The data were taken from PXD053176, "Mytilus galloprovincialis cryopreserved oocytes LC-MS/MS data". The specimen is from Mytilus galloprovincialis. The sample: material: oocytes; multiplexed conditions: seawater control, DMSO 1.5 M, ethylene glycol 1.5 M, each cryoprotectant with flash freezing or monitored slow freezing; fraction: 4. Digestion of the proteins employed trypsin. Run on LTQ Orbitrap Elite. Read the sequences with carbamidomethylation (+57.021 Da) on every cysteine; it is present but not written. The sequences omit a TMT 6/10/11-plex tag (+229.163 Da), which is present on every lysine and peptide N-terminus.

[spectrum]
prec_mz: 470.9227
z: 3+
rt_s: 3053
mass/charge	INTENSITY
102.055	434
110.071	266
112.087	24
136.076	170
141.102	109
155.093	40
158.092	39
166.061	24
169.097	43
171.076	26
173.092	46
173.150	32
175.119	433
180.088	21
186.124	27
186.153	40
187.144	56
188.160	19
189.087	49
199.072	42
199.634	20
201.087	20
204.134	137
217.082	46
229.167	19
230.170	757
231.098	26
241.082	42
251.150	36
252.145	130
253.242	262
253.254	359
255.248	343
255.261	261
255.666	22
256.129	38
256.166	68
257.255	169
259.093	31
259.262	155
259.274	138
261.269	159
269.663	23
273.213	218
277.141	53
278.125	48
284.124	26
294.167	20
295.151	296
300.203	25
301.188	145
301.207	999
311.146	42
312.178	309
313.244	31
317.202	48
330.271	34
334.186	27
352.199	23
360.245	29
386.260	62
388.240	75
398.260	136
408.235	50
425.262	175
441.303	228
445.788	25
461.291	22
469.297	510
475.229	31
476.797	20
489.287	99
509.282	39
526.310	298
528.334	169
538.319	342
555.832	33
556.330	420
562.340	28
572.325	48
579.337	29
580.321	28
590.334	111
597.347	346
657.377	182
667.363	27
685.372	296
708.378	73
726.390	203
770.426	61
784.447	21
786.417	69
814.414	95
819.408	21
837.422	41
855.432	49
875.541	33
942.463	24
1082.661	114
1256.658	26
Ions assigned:
y1 +R 175.119
y2 +H 312.178
y3 +I 425.262
y4 +T 526.310
y5 +A 597.347
y6 +E 726.390
y7 +E 855.432
y8 +S 942.463
b1 +A 301.207
b2 +P 398.260
b3 +A 469.297
b4 +S 556.330
b5 +E 685.372
b6 +E 814.414
y1-NH3 158.092
y2-H2O 294.167
y2-NH3 295.151
y3-NH3 408.235
y4-NH3 509.282
y5-H2O 579.337
y5-NH3 580.321
y6-H2O 708.378
y7-H2O 837.422
b4-H2O 538.319
b5-H2O 667.363
a1 273.213
a3 441.303
a4 528.334
a5 657.377
a6 786.417
internal PA-CO 141.102
internal PA 169.097
internal AT 173.092
internal SE-CO 189.087
internal SE-H2O 199.072
internal EA 201.087
internal SE 217.082
internal EE-CO 231.098
internal EE-H2O 241.082
internal IH 251.150
internal PAS 256.129
internal EE 259.093
internal TIH-H2O 334.186
internal TIH 352.199
imm(E) 102.055
imm(H) 110.071
imm(R-NH3) 112.087
tag ion 230.170
Proposed sequence: APASEEATIHR
Assignment confidence: almost certain, 99%
Precursor mass error: -0.2 ppm | Explained intensity: 67% | Cleavages seen: 10 of 10 | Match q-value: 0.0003 | Order not shown by the fragments: none